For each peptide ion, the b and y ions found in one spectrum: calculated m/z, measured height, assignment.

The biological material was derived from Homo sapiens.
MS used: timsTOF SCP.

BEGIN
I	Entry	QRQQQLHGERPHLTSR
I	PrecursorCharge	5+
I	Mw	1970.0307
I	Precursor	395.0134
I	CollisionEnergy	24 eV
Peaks
262.1510 : 62 y2
285.1670 : 20 b2
413.2256 : 64 b3
433.7514 : 84 y7^2
526.7834 : 100 y9^2
541.2841 : 75 b4
595.3129 : 58 y10^2
669.3427 : 36 b5
710.3944 : 45 y6
END

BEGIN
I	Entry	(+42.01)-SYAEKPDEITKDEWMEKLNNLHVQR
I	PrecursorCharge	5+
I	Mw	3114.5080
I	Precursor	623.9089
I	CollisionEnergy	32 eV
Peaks
293.1132 : 70 b2
303.1775 : 45 y2
364.1503 : 100 b3
402.2459 : 38 y3
493.1929 : 36 b4
497.2831 : 72 y8^2
538.2507 : 42 b9^2
539.3049 : 52 y4
561.3306 : 51 y9^2
625.8518 : 36 y10^2
652.3889 : 33 y5
718.3406 : 35 b6
784.4117 : 43 y12^2
833.3676 : 48 b7
880.4748 : 17 y7
906.4465 : 36 y14^2
1021.0178 : 45 y16^2
END

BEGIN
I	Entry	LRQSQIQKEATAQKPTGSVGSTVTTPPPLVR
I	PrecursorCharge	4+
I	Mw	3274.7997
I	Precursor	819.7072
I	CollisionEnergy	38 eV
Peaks
291.1921 : 44 y5^2
390.2423 : 28 y7^2
484.3242 : 38 y4
485.2831 : 84 b4
556.3146 : 51 b9^2
581.3770 : 25 y5
584.3402 : 51 y11^2
612.8510 : 38 y12^2
613.3416 : 45 b5
642.3569 : 29 b11^2
678.4297 : 100 y6
726.4257 : 24 b6
779.4774 : 36 y7
854.4786 : 38 b15^2
854.4843 : 47 b7
880.5251 : 38 y8
979.5935 : 48 y9
1055.0742 : 52 b20^2
END

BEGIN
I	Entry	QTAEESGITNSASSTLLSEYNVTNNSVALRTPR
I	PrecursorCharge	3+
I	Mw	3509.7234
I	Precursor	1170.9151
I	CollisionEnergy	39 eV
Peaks
301.1506 : 55 b3
430.1932 : 47 b4
507.2962 : 65 y9^2
559.2358 : 43 b5
564.3176 : 41 y10^2
614.8415 : 23 y11^2
646.2679 : 52 b6
703.2893 : 35 b7
721.3972 : 66 y13^2
816.3734 : 52 b8
917.4211 : 45 b9
967.5081 : 100 y17^2
1476.7546 : 52 y28^2
END

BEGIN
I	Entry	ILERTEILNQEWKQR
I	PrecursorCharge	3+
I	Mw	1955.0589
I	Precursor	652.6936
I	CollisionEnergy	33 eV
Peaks
303.1775 : 91 y2
309.1795 : 70 y4^2
371.7083 : 41 b6^2
431.2725 : 50 y3
437.7301 : 94 y6^2
494.7516 : 98 y7^2
551.2936 : 57 y8^2
605.8431 : 100 b10^2
617.3518 : 41 y4
742.4094 : 64 b6
746.3944 : 30 y5
827.4516 : 26 b13^2
855.4935 : 41 b7
921.9947 : 76 y14^2
968.5775 : 33 b8
1082.6205 : 38 b9
END

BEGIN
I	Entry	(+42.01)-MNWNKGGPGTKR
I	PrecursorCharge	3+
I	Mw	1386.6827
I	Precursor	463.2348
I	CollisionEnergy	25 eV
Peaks
279.6715 : 35 y5^2
288.1013 : 30 b2
303.2139 : 37 y2
308.1823 : 34 y6^2
336.6930 : 38 y7^2
358.6629 : 20 b5^2
387.1736 : 31 b6^2
400.7405 : 25 y8^2
404.2616 : 29 y3
457.7620 : 55 y9^2
461.2831 : 28 y4
550.8016 : 34 y10^2
558.3358 : 50 y5
588.2235 : 32 b4
607.8231 : 52 y11^2
615.3573 : 37 y6
672.3787 : 100 y7
773.3399 : 18 b6
800.4737 : 31 y8
830.3614 : 16 b7
914.5167 : 16 y9
END

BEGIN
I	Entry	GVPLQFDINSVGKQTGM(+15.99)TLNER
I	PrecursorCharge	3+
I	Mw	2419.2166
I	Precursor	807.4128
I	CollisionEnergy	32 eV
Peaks
254.1499 : 52 b3
367.2340 : 44 b4
390.1895 : 54 y6^2
418.2045 : 56 y3
495.2926 : 72 b5
531.2885 : 49 y4
625.8115 : 79 y11^2
632.3362 : 87 y5
642.3610 : 63 b6
757.3879 : 53 b7
775.8832 : 83 y14^2
832.4252 : 46 y15^2
836.3931 : 66 y7
889.9387 : 48 y16^2
937.4407 : 36 y8
963.4729 : 100 y17^2
1027.5022 : 63 y18^2
1059.0385 : 9 b20^2
1065.4994 : 48 y9
1084.0442 : 63 y19^2
END

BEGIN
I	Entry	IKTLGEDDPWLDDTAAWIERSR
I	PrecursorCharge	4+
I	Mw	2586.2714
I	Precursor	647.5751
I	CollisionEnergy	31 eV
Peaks
242.1863 : 10 b2
262.1510 : 10 y2
330.6930 : 7 y5^2
343.2340 : 16 b3
379.2082 : 6 b7^2
418.2521 : 11 y3
423.7327 : 10 y6^2
436.7216 : 17 b8^2
456.3181 : 10 b4
459.2512 : 11 y7^2
485.2480 : 15 b9^2
494.7698 : 5 y8^2
513.3395 : 8 b5
545.2936 : 64 y9^2
547.2947 : 9 y4
578.2877 : 11 b10^2
602.8071 : 35 y10^2
634.8297 : 15 b11^2
642.3821 : 5 b6
660.3206 : 100 y11^2
660.3787 : 3 y5
692.3432 : 6 b12^2
716.8626 : 43 y12^2
757.4091 : 4 b7
809.9023 : 25 y13^2
846.4581 : 5 y6
858.4286 : 29 y14^2
871.4176 : 10 b16^2
872.4360 : 33 b8
915.9421 : 5 y15^2
917.4952 : 4 y7
964.4573 : 7 b17^2
969.4888 : 3 b9
973.4556 : 10 y16^2
988.5323 : 9 y8
1066.4875 : 7 y18^2
1155.5681 : 5 b10
END

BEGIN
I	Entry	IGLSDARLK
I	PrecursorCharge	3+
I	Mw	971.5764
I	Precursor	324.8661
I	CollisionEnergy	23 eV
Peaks
260.1969 : 49 y2
401.7427 : 70 y7^2
487.3351 : 100 y4
602.3621 : 30 y5
689.3940 : 35 y6
713.3940 : 43 b7
END

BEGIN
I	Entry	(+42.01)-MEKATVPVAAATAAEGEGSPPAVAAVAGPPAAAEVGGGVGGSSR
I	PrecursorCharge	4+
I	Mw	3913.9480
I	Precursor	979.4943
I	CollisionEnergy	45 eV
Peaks
400.2046 : 72 b7^2
463.2259 : 64 y5
485.2573 : 56 b9^2
520.7759 : 100 b10^2
556.2944 : 58 b11^2
603.2807 : 40 b5
606.8183 : 65 b12^2
619.3158 : 48 y7
642.3369 : 48 b13^2
684.8469 : 69 y16^2
702.3491 : 61 b6
733.3588 : 68 y9
832.4272 : 50 y10
961.4697 : 61 y11
969.5074 : 11 b9
1051.5531 : 59 y25^2
END

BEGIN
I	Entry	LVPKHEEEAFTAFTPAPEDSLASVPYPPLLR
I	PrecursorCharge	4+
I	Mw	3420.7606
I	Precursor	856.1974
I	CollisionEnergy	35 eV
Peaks
213.1598 : 30 b2
249.6736 : 69 y4^2
298.2000 : 82 y5^2
379.7316 : 40 y6^2
401.2871 : 31 y3
417.2294 : 40 b7^2
428.2580 : 45 y7^2
498.3398 : 34 y4
595.3926 : 55 y5
641.3273 : 48 b11^2
676.8459 : 54 b12^2
750.3801 : 50 b13^2
758.4559 : 13 y6
800.9039 : 69 b14^2
849.4303 : 30 b15^2
855.5087 : 100 y7
884.9489 : 59 b16^2
911.4909 : 21 y17^2
933.4753 : 54 b17^2
954.5771 : 21 y8
962.4942 : 16 b8
1041.6091 : 47 y9
1055.5100 : 48 b19^2
1112.6462 : 30 y10
END